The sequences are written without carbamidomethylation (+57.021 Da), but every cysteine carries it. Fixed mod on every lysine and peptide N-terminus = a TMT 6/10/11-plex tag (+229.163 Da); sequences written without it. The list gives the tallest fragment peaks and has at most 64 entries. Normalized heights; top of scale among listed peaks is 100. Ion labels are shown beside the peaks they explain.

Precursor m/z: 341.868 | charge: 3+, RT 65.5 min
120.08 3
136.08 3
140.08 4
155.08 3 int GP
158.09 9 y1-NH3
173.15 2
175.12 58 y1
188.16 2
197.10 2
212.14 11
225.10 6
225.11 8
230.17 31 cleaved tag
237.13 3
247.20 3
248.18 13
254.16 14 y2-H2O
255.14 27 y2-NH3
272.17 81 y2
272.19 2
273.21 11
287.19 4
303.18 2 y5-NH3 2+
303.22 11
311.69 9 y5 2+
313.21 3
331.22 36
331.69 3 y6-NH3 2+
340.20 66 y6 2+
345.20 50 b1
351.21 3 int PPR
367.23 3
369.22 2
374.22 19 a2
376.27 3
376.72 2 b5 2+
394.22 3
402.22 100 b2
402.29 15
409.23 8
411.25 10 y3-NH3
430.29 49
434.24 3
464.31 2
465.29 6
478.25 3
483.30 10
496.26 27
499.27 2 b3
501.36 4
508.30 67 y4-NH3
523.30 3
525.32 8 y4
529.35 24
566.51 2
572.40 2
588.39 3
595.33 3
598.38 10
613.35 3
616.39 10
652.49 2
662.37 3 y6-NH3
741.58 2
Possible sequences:
  DGPPRPR 98%
PTMs: only the fixed ones
Calculated monoisotopic mass: 1022.5824 Da
Share of listed intensity explained: 63%
Cleavages seen: 5 of 6
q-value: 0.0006
From protein: Proline-rich protein 12 (PRR12, Q9ULL5)
Taxon: Homo sapiens
Probable co-eluting peptide: TVVSHPR (3+, m/z 342.21): y3 409.23, b2 430.29, y4 496.26, b3 529.35, y5 595.33, b4 616.39

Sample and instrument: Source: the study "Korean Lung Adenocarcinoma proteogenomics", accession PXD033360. Derived from Homo sapiens. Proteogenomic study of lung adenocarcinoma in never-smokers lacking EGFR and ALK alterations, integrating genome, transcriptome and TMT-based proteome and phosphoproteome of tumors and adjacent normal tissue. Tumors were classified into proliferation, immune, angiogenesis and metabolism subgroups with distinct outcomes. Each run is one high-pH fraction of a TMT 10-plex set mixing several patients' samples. The sample: material: lung tissue; clinical group: never-smoker lung adenocarcinoma without EGFR or ALK alteration; extract: tryptic peptides, high-pH reversed-phase fraction, global proteome; fraction: 17. The proteins were cleaved with trypsin. Fragmentation by HCD; spectra measured on Q Exactive.